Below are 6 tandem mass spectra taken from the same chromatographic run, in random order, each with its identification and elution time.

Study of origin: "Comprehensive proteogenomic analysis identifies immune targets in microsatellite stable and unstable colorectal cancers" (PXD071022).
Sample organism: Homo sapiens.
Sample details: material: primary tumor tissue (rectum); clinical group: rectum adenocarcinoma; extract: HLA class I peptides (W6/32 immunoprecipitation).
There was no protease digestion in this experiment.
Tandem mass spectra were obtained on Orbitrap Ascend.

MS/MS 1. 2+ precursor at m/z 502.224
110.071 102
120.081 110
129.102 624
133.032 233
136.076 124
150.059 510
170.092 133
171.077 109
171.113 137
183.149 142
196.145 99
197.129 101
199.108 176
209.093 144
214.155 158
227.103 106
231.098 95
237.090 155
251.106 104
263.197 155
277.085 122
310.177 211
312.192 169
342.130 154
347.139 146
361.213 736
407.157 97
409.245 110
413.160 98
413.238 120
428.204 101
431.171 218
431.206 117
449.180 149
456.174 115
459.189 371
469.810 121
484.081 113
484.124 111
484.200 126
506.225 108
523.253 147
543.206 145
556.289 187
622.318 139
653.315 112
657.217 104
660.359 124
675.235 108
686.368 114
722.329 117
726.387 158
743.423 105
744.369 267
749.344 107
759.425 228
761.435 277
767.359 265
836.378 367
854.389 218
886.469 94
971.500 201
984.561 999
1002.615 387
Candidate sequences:
1) TPLPEDNSM (confidence 0.99)
Explained peaks:
150.059  y1
171.113  a2
199.108  b2
237.090  y2
312.192  b3
342.130  internal PED
409.245  b4
456.174  internal PEDN
543.206  internal PEDNS
653.315  b6
675.235  y6-NH3
749.344  b7-H2O
767.359  b7
836.378  b8-H2O
854.389  b8
Eluted at 51.3 min

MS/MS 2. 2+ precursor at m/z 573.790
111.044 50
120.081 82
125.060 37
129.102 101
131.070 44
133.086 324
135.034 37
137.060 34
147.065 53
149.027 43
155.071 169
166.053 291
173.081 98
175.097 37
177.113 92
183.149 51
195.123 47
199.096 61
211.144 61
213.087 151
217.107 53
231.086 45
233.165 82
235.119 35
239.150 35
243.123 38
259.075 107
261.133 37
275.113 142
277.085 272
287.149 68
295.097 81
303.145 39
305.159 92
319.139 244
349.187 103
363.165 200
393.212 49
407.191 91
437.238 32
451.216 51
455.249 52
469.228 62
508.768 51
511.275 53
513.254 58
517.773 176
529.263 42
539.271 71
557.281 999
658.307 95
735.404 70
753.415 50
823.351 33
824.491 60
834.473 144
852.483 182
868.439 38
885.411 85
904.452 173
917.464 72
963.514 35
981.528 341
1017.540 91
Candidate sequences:
1) IPIPSTGSVEM(ox) (confidence 0.99)
Explained peaks:
166.053  y1
183.149  a2
211.144  b2
277.085  y2-H2O
295.097  y2
529.263  internal PSTGSV
735.404  b8-H2O
753.415  b8
823.351  y8
824.491  a9
834.473  b9-H2O
852.483  b9
963.514  b10-H2O
981.528  b10
Eluted at 62.2 min

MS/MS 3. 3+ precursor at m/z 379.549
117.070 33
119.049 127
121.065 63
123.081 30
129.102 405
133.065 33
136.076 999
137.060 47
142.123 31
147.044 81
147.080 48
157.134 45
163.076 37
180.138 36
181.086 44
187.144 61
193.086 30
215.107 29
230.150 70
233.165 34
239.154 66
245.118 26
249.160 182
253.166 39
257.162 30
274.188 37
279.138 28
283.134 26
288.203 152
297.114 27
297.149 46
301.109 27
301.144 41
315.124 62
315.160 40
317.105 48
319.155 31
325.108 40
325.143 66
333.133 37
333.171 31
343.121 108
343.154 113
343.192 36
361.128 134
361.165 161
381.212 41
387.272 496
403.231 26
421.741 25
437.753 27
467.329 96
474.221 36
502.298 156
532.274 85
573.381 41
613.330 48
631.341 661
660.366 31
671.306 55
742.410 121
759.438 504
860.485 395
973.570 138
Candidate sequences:
1) YLTKEDLRV (confidence 0.99)
Explained peaks:
136.076  imm(Y)
230.150  internal TK
249.160  a2
257.162  y2-NH3
274.188  y2
387.272  y3
421.741  y7-H2O++
474.221  internal TKED
502.298  y4
613.330  y5-H2O
631.341  y5
742.410  y6-NH3
759.438  y6
860.485  y7
973.570  y8
Eluted at 57.4 min

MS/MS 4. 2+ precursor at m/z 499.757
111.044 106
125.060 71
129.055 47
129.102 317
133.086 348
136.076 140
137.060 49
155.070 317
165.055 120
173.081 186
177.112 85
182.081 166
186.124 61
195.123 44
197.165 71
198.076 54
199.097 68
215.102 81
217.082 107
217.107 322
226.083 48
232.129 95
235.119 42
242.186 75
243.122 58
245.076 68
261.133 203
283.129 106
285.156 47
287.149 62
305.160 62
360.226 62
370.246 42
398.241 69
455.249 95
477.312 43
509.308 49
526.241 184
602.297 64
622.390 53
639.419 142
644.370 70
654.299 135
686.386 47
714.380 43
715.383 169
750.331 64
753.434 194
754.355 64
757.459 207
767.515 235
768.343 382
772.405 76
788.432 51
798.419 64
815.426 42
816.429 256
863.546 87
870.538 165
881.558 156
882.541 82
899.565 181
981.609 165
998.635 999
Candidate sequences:
1) HPAGYQNVL (confidence 0.95)
Explained peaks:
136.076  imm(Y)
217.107  b2-H2O
235.119  b2
526.241  b5
654.299  b6
750.331  b7-H2O
768.343  b7
Probable co-eluting peptide: KLLGNIKNV [z=2] - y2 232.129, b2 242.186, y3 360.226, b6 639.419, y6 644.370, y7 757.459, b7 767.515, y8 870.538, b8 881.558
Eluted at 52.0 min

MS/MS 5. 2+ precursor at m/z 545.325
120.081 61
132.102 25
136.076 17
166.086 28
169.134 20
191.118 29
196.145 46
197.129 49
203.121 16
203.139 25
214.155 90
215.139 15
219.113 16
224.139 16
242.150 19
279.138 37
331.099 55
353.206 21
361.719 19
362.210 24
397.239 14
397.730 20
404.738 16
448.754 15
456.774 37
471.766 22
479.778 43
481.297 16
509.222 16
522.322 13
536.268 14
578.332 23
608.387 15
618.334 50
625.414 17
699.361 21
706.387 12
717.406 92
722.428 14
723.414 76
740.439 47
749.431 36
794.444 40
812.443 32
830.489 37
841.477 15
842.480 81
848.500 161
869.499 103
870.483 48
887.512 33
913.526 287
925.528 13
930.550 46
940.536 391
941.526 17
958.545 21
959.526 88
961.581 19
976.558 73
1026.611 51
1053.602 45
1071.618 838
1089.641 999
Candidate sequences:
1) QIVRKDFAL (confidence 0.99)
Explained peaks:
120.081  imm(F)
132.102  y1
203.139  y2
214.155  a2
224.139  b2-H2O
242.150  b2
361.719  b6-H2O++
362.210  b6-NH3++
479.778  b8++
481.297  y8++
608.387  b5-NH3
625.414  b5
722.428  b6-H2O
723.414  b6-NH3
740.439  b6
749.431  y6
830.489  y7-H2O
848.500  y7
869.499  b7-H2O
870.483  b7-NH3
887.512  b7
930.550  a8
940.536  b8-H2O
941.526  b8-NH3
958.545  b8
961.581  y8
1089.641  precursor
Eluted at 61.4 min

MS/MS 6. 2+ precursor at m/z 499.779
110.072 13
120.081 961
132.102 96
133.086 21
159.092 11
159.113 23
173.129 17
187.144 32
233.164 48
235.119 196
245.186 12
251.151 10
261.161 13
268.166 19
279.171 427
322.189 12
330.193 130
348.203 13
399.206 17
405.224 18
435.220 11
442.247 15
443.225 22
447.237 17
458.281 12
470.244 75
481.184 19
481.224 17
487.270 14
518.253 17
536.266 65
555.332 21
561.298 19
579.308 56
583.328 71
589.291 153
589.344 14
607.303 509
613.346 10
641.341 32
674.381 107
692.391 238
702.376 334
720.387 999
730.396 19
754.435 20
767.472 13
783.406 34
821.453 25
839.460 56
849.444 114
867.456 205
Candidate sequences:
1) HPLGMAIFL (confidence 0.99)
Explained peaks:
110.072  imm(H)
120.081  imm(F)
132.102  y1
235.119  b2
261.161  y2-H2O
268.166  internal PLG
279.171  y2
330.193  b3-H2O
348.203  b3
399.206  internal PLGM
405.224  b4
470.244  internal PLGMA
518.253  b5-H2O
536.266  b5
579.308  a6
583.328  internal PLGMAI
589.291  b6-H2O
607.303  b6
692.391  a7
702.376  b7-H2O
720.387  b7
839.460  a8
849.444  b8-H2O
867.456  b8
Eluted at 112.5 min